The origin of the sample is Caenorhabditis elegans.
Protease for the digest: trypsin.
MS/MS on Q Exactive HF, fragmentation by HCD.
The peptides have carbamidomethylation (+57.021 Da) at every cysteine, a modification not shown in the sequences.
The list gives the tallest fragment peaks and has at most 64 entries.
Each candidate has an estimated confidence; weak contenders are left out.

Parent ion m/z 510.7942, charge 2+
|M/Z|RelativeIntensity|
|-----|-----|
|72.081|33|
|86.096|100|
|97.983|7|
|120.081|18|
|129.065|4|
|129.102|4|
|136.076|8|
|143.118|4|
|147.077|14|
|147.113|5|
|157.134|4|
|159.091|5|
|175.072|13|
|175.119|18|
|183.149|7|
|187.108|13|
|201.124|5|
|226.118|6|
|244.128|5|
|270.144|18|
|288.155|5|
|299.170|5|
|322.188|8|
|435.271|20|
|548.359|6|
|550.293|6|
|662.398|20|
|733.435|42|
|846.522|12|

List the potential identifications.
- SSLANLIFR (99%)

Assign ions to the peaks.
{"imm L/I": 86.10, "imm F": 120.08, "a2": 147.08, "b2": 175.07, "y1": 175.12, "int. SL": 201.12, "b3-H2O": 270.14, "b3": 288.16, "int. LAN": 299.17, "y2": 322.19, "y3": 435.27, "y4": 548.36, "y5": 662.40, "y6": 733.44, "y7": 846.52}

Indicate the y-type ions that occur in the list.
y1, y2, y3, y4, y5, y6 and y7.

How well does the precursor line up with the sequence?
Calculated m/z: 510.7955; error: -2.5 ppm.

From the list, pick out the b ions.
b2 and b3.